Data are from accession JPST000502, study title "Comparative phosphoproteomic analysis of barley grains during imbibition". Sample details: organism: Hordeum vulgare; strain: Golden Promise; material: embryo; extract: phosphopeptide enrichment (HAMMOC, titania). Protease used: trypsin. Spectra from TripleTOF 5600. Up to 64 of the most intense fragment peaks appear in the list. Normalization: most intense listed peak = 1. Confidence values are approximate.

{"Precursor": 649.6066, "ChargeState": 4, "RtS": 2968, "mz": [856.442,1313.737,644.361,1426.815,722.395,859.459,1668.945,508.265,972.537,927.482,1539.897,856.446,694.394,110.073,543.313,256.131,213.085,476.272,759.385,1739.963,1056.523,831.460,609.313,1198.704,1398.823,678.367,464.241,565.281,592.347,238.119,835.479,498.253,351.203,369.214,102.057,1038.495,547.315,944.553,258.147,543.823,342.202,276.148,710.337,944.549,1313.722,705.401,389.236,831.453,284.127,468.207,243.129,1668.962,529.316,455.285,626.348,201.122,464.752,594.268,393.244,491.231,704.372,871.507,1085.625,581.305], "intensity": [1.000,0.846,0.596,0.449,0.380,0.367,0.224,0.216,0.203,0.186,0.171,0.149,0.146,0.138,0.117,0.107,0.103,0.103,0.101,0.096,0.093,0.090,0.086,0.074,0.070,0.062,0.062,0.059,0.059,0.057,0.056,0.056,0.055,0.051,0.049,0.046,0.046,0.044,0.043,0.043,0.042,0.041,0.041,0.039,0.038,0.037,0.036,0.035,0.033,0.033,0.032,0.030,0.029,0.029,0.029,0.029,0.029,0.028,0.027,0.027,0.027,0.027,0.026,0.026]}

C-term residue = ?
K, lysine.

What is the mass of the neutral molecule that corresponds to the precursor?
It comes to 2594.397 Da, via (m/z − 1.00728) × 4.

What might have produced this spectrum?
  RVHDTIHLLLDLLEAPDPASLEK	99%

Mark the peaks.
[(856.442, "y8"), (1313.737, "b11"), (644.361, "y6"), (1426.815, "b12"), (722.395, "b6"), (859.459, "b7"), (1668.945, "b14"), (508.265, "b4"), (972.537, "b8"), (927.482, "y9"), (1539.897, "b13"), (110.073, "H immonium"), (543.313, "b9^2+"), (256.131, "int PAS"), (213.085, "int PD"), (476.272, "y4"), (759.385, "y7"), (1739.963, "b15"), (1056.523, "y10"), (831.460, "a7"), (609.313, "b5"), (1198.704, "b10"), (1398.823, "a12"), (464.241, "y9^2+"), (238.119, "int PAS-18"), (498.253, "int PASLE"), (369.214, "int PASL"), (1038.495, "y10-18"), (547.315, "y5"), (258.147, "y2-18"), (342.202, "int LLD"), (944.549, "a8"), (705.401, "b12-17^2+"), (389.236, "y3"), (468.207, "int PDPAS"), (455.285, "int LLLD"), (626.348, "y6-18"), (201.122, "int SL"), (491.231, "b4-17"), (704.372, "b6-18"), (1085.625, "b9")]

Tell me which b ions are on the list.
b4, b5, b6, b7, b8, b9, b10, b11, b12, b13, b14 and b15.

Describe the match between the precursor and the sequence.
We calculate m/z 649.6090, so the error is -3.7 ppm.